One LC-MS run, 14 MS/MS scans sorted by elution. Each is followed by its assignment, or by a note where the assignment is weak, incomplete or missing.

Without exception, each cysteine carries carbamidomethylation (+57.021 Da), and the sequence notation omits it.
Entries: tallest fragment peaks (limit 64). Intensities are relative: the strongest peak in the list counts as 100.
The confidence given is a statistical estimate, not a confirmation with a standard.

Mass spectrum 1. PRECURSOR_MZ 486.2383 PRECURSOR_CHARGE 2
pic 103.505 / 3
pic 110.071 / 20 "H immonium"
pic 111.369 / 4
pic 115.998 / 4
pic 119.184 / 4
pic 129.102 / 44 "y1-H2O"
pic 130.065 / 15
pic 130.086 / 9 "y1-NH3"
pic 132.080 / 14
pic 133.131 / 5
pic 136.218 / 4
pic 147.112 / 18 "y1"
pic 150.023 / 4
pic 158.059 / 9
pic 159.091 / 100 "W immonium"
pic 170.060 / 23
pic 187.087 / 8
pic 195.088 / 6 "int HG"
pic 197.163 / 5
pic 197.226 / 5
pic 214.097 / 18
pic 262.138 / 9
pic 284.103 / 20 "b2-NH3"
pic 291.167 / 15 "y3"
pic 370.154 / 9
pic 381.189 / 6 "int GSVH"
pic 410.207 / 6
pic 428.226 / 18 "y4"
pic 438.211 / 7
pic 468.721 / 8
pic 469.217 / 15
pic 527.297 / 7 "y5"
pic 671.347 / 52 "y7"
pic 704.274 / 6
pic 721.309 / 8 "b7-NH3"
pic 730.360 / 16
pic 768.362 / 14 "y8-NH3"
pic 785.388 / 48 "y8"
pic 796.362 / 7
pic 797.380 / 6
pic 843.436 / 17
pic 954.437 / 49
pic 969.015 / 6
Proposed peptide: WNGSVHGSK
Conf.: 99%
Competing matches: none in contention
Bond coverage: 6 of 8
Stretches of unproven order: G3-S4, G7-S8

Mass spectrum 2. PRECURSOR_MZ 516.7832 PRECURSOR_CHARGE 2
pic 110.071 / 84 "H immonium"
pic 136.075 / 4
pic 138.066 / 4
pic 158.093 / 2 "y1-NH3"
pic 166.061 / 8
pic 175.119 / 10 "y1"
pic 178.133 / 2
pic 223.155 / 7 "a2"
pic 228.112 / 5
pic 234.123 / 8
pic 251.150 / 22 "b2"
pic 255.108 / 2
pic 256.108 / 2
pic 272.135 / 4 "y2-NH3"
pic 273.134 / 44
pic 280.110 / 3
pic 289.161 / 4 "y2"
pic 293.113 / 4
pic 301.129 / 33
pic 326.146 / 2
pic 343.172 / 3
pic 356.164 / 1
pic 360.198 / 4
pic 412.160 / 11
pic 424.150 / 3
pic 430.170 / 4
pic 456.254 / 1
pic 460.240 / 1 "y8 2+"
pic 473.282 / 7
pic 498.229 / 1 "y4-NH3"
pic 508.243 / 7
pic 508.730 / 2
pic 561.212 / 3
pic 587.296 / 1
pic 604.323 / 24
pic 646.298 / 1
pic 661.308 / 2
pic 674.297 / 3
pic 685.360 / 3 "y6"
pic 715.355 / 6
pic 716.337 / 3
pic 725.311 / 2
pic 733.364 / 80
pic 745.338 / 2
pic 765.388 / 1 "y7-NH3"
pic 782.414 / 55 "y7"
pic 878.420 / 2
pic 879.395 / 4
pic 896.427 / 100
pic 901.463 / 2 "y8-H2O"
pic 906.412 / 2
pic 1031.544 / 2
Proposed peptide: LHPGLPENR
Conf.: 90%
Competing matches: none in contention
Bond coverage: 5 of 8
Stretches of unproven order: G4-E7
Probable second peptide in the scan: HYEMLANR (2+), giving b2 301.129, y3 360.198, b3 430.170, y4 473.282, b4 561.212, y5 604.323, b5 674.297, y6 733.364, y7 896.427

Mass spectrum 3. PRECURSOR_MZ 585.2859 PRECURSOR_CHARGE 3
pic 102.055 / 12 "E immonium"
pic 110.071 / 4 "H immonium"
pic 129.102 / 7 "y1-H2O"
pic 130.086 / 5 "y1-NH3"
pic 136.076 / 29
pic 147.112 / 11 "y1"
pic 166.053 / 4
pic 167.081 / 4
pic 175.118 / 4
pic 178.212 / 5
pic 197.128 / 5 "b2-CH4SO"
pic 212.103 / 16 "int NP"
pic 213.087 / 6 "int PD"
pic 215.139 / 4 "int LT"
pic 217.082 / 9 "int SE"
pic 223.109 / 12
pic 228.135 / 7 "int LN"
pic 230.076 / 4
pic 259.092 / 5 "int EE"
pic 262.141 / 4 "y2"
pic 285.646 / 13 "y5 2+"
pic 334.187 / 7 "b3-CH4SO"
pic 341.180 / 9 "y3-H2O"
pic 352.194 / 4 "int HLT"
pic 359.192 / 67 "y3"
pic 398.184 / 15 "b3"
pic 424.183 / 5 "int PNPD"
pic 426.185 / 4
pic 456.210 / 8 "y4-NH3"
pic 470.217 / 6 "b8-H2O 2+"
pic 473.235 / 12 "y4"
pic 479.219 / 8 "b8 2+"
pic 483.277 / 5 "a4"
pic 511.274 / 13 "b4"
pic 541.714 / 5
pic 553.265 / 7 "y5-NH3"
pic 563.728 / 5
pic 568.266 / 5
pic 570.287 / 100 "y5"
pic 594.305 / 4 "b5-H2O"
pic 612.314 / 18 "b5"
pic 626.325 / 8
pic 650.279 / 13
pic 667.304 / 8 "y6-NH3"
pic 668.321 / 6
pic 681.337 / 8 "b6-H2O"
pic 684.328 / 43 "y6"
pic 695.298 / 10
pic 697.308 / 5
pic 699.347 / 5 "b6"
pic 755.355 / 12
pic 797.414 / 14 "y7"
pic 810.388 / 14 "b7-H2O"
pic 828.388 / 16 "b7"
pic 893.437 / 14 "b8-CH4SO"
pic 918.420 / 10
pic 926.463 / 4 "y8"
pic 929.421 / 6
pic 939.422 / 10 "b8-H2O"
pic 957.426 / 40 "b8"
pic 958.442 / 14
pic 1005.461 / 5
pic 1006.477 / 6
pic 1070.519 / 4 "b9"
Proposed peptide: LM[Oxidation]HLTSEELNPNPDK
Conf.: 98%
Competing matches: none in contention
Bond coverage: 12 of 14
Stretches of unproven order: L1-H3

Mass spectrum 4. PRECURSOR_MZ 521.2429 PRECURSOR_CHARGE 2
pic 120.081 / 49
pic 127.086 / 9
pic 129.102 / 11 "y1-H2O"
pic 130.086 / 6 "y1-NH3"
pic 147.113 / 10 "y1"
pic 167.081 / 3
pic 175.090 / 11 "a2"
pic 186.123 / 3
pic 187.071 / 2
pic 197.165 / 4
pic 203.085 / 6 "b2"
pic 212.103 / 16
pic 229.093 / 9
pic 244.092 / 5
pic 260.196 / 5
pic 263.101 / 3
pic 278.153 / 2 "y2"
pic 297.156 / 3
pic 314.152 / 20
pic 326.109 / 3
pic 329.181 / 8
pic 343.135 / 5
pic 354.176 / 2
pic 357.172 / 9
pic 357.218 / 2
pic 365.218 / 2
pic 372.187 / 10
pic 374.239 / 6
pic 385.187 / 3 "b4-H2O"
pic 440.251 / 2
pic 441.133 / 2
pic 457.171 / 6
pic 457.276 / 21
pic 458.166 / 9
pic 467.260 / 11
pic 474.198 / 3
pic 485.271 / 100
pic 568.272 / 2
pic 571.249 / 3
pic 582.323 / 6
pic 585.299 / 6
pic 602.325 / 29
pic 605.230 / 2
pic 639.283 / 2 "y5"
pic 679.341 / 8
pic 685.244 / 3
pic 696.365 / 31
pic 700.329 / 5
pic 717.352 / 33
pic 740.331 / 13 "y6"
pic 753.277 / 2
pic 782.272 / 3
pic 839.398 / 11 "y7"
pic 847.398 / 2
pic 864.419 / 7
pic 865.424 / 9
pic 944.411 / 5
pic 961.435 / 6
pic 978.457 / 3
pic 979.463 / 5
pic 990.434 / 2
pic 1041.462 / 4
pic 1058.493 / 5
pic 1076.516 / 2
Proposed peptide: AMVTETMMK
Conf.: 90%
Competing matches: none in contention
Bond coverage: 5 of 8
Stretches of unproven order: A1-M2, E5-M7

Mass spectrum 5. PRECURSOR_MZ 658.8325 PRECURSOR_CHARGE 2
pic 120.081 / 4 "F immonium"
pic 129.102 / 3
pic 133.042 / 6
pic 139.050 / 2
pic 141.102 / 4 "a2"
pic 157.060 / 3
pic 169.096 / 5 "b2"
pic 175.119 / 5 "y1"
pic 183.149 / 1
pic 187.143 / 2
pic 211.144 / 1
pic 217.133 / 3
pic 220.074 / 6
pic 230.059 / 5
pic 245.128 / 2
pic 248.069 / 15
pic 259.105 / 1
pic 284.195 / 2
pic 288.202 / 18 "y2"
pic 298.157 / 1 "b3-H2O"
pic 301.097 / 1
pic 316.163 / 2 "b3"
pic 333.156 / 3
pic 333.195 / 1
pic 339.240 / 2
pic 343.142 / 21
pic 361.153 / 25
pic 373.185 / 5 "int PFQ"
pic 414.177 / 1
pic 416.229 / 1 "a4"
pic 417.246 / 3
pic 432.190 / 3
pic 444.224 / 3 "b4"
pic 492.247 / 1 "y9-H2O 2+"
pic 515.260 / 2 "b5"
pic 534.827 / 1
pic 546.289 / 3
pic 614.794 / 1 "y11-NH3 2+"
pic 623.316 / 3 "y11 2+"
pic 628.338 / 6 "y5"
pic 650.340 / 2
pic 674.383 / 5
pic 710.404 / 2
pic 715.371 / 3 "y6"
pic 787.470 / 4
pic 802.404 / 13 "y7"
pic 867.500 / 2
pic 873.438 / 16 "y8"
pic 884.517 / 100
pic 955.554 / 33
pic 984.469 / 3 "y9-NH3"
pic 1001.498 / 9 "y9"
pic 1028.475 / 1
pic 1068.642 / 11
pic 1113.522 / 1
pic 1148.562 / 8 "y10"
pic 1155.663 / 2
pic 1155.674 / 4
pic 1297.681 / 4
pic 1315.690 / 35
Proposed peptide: APFQASSPQDLR
Conf.: 99%
Competing matches: none in contention
Bond coverage: 9 of 11
Stretches of unproven order: P8-D10

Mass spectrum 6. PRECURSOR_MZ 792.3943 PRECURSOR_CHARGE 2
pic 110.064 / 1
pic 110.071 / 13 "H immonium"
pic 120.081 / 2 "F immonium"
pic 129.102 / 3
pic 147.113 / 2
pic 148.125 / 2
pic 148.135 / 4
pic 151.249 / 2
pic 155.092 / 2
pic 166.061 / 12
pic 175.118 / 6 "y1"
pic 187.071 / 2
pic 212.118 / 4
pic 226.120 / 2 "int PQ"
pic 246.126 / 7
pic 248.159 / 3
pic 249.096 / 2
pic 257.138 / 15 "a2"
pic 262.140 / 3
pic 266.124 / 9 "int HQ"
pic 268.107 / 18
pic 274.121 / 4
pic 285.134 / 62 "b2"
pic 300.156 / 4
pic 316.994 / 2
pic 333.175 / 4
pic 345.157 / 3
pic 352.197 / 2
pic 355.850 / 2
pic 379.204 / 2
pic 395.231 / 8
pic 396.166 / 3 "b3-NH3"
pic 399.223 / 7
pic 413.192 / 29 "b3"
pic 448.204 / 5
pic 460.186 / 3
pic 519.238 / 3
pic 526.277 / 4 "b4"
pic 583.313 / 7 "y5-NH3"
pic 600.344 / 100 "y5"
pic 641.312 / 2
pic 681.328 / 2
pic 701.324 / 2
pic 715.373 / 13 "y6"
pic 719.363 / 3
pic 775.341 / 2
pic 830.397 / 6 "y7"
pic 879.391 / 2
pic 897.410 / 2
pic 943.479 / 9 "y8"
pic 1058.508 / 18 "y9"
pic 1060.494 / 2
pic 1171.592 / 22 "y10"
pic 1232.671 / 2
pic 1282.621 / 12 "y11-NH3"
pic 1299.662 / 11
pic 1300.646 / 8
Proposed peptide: FHQLDIDDPQSIR
Conf.: 99%
Competing matches: none in contention
Bond coverage: 8 of 12
Stretches of unproven order: F1-H2, P9-I12

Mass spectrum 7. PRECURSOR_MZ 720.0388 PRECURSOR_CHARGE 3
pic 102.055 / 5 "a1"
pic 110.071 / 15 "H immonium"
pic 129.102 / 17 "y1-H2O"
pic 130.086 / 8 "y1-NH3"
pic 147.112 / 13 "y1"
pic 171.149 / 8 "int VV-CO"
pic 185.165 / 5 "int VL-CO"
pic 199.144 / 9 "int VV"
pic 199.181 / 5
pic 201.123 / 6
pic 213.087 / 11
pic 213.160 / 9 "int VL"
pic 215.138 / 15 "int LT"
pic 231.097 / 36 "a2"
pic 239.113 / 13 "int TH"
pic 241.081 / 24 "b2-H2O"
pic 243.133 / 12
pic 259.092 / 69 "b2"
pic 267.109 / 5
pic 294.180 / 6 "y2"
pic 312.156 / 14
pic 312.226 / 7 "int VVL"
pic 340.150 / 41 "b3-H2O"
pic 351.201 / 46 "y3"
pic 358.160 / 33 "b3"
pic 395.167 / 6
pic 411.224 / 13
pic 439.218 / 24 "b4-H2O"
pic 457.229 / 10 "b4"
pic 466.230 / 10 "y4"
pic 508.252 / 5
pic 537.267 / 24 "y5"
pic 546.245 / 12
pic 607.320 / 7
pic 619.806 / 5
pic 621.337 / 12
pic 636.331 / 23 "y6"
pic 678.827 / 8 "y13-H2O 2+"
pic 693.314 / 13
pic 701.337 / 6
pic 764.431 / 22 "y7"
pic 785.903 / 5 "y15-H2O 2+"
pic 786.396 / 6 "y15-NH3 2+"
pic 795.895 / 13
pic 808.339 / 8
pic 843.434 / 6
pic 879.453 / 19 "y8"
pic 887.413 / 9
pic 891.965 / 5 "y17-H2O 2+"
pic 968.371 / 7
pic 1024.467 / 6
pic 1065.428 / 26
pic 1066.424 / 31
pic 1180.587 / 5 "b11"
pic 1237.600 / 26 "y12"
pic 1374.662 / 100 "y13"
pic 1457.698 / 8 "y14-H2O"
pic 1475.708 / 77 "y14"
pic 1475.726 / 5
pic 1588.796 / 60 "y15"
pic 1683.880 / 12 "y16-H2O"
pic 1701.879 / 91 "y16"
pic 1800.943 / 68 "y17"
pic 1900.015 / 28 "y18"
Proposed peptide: EEVVLLTHGDSVDKVADGFK
Conf.: 99%
Competing matches: none in contention
Bond coverage: 16 of 19
Stretches of unproven order: G9-S11

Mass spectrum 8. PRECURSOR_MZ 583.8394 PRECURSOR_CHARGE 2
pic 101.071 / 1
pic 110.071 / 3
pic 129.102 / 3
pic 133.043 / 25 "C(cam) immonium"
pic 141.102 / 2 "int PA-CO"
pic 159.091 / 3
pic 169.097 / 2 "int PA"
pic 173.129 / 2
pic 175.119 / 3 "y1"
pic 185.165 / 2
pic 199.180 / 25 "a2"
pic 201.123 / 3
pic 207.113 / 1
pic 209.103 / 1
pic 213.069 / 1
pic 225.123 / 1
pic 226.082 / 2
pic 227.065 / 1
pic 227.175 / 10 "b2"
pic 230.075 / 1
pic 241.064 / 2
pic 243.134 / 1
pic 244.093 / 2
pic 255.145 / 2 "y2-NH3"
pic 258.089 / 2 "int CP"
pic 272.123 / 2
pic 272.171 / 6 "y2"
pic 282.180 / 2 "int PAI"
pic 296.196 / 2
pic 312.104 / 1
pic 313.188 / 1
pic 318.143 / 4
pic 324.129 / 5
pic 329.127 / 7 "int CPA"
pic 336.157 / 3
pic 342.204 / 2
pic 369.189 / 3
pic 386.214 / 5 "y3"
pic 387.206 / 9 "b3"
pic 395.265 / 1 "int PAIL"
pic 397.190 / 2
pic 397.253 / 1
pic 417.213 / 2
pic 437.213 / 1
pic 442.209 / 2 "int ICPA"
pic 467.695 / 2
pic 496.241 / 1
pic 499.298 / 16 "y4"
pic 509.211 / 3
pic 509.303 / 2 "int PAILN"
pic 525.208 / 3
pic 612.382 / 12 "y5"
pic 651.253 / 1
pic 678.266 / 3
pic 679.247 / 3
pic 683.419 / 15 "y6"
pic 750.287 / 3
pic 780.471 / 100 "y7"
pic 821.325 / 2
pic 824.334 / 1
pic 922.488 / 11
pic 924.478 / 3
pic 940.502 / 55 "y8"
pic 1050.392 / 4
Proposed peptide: LICPAILNPR
Conf.: 99%
Competing matches: none in contention
Bond coverage: 8 of 9
Stretches of unproven order: none

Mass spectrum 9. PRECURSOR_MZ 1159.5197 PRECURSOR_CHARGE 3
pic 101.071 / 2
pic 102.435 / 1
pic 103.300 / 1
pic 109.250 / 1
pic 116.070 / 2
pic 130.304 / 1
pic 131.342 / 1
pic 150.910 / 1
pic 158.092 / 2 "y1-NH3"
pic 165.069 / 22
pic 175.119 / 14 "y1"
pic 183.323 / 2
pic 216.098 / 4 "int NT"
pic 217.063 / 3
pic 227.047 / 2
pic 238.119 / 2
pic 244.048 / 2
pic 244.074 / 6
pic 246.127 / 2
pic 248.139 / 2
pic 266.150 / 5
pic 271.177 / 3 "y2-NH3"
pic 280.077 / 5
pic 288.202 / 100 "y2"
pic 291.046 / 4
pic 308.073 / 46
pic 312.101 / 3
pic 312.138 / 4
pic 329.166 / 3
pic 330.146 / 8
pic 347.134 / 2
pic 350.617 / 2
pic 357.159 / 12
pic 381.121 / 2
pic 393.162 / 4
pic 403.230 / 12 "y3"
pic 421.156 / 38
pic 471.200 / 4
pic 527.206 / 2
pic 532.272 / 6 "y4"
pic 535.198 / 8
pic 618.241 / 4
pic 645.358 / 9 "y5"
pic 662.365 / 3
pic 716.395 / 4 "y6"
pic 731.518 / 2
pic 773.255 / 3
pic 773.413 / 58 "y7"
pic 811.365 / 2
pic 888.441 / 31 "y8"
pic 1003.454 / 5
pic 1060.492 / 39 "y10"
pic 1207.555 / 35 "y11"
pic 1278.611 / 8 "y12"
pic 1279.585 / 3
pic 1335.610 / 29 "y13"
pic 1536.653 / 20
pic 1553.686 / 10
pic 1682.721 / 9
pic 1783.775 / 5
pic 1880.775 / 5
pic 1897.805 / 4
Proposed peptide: HIDLVEGDEGRMCVNTEWGAFGDDGALEDIR
Conf.: 90%
Competing matches: none in contention
Bond coverage: 12 of 30
Stretches of unproven order: H1-W18, G22-D23

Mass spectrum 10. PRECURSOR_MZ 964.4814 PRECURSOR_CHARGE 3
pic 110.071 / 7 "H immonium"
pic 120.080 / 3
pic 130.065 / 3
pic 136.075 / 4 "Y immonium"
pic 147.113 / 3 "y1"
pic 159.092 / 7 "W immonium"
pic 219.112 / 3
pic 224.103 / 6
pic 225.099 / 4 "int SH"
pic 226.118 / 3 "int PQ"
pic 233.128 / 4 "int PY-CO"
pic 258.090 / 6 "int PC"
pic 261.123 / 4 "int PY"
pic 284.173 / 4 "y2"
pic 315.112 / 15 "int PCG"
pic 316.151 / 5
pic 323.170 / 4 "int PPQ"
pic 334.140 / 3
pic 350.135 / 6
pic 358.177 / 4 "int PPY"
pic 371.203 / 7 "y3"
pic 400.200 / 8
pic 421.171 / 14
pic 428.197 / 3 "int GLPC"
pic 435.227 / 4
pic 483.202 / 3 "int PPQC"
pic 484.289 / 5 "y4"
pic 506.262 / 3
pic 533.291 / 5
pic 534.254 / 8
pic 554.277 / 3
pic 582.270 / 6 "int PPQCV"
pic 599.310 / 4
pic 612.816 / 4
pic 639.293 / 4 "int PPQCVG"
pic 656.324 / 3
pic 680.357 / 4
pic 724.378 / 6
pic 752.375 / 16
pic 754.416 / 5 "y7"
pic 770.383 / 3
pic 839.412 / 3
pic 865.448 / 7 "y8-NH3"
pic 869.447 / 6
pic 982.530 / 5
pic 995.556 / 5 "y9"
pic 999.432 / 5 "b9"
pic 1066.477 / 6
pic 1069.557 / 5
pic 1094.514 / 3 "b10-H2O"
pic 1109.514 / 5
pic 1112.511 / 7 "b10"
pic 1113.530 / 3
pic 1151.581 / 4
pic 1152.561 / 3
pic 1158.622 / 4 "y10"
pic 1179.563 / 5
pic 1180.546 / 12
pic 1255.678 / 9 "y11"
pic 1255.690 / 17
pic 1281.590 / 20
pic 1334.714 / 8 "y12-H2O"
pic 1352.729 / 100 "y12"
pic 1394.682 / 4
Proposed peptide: WSSPPQCVGLPCGLPPYIQNGVISHK
Conf.: 90%
Competing matches: none in contention
Bond coverage: 11 of 25
Stretches of unproven order: W1-G9, P11-L14, I18-Q19, N20-V22

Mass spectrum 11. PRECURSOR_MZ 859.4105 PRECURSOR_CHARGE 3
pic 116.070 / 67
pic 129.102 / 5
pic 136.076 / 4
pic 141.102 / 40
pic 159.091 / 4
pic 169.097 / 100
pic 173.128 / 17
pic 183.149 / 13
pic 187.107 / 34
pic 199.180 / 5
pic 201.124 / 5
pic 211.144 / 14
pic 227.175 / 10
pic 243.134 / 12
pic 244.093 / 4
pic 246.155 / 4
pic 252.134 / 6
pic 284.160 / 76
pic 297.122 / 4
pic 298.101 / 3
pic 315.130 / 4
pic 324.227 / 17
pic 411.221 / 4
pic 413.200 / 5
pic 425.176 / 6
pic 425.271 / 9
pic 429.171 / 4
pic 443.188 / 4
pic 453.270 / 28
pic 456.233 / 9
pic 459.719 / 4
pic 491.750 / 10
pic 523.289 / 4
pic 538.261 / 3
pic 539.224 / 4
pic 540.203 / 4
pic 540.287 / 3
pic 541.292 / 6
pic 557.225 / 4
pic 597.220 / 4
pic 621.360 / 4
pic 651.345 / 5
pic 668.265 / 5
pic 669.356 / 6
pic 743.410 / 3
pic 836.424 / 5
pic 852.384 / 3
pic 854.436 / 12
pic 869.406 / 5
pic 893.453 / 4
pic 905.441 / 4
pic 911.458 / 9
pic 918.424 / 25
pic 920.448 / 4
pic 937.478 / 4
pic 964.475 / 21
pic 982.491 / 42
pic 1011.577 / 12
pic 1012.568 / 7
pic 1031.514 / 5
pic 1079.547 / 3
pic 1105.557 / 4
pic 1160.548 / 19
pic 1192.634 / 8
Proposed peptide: unknown

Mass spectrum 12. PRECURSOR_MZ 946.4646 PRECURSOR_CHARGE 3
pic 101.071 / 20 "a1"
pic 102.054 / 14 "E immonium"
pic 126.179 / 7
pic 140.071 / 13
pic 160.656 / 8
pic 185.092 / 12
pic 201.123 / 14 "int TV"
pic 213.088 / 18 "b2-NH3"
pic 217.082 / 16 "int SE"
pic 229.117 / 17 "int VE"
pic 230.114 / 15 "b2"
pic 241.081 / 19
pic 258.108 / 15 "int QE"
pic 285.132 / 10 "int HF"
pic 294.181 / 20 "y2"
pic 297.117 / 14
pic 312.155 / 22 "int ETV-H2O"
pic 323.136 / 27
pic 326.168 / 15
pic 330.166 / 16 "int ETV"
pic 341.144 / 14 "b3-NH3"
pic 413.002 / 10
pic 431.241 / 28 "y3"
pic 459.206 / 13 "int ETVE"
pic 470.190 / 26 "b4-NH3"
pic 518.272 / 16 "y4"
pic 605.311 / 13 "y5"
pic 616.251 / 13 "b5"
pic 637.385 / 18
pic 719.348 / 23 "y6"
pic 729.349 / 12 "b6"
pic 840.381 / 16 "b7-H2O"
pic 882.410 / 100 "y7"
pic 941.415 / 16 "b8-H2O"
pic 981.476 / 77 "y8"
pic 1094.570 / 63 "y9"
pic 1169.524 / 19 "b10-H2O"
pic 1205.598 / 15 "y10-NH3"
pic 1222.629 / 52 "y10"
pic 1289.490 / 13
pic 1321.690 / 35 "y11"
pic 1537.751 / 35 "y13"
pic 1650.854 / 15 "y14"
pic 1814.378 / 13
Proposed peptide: QTQEELETVEISEVQLVYNSSHFK
Conf.: 99%
Competing matches: none in contention
Bond coverage: 15 of 23
Stretches of unproven order: Q1-T2, Q3-E5, E7-E10, S12-E13, F23-K24

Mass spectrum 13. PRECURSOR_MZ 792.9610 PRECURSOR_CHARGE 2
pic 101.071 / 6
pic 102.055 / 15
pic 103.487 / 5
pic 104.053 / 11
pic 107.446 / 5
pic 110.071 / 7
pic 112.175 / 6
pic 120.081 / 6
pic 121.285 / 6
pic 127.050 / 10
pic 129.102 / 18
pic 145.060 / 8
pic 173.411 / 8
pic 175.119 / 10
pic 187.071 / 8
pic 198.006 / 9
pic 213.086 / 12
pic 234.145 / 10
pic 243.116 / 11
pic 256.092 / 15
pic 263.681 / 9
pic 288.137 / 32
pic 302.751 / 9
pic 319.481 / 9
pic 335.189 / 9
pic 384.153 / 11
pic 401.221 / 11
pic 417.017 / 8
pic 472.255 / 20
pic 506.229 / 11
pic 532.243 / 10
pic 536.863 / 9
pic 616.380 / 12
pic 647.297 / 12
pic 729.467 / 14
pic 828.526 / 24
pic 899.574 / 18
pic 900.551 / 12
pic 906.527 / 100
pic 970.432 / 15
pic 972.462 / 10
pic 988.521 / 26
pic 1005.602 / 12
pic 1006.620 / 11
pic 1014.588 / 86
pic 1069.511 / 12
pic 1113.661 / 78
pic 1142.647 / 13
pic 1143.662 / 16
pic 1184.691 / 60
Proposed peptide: unidentified

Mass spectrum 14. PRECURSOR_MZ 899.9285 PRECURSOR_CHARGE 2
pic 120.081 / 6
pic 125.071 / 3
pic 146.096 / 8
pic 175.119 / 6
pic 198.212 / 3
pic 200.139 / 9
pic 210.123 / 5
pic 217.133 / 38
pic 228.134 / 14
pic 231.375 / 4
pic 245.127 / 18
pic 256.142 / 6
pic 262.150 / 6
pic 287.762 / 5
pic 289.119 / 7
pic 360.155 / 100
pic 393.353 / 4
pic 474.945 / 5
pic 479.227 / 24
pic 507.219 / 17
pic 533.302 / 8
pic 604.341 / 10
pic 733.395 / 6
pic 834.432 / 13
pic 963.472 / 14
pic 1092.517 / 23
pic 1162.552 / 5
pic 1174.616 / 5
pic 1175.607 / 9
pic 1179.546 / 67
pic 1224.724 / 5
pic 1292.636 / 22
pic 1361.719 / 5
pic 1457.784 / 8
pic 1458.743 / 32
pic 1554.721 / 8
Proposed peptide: none found

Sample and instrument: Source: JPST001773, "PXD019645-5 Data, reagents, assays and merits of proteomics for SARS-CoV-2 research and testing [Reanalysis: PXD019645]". The protease here was trypsin. These spectra were measured on Orbitrap Fusion Lumos.